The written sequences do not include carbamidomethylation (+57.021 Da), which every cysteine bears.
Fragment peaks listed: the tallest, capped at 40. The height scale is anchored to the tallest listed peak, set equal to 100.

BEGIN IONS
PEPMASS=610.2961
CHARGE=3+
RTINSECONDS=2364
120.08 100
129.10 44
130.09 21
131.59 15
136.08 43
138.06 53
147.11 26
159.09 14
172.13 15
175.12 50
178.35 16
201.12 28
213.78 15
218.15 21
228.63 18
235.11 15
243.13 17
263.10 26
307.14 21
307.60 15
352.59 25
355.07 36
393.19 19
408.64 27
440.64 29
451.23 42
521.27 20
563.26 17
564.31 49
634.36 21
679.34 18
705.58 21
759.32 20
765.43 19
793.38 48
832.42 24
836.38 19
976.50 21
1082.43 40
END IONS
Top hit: ERNYSWMDIITICK (99%)
Formula: C80H125N21O24S2
Calculated mass: 1827.8648 Da
Precursor mass error: +0.9 ppm
Share of listed intensity explained: 28%
Bond coverage: 7 of 13
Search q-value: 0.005
Residues the ladder does not order: E1-Y4, S5-W6, M7-D8, T11-I12
Assigned peaks: y1-18 129.10, y1-17 130.09, imm Y 136.08, y1 147.11, imm W 159.09, y2 307.14, y4 521.27, b4 563.26, y5 634.36, b6 836.38, y8-17 976.50, b8 1082.43

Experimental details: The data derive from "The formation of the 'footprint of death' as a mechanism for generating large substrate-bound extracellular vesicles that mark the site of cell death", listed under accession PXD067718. Sample species: Homo sapiens. A431 cells treated with ABT-737 plus S63845; FOOD enriched in situ by PBS washes and trypsin/EDTA, lysed; SDS-PAGE, 10 bands per lane, in-gel trypsin digestion; nano-LC C18, Orbitrap Eclipse, positive DDA, HCD. enzyme=trypsin. Spectra were acquired by HCD fragmentation; the instrument was Orbitrap Eclipse.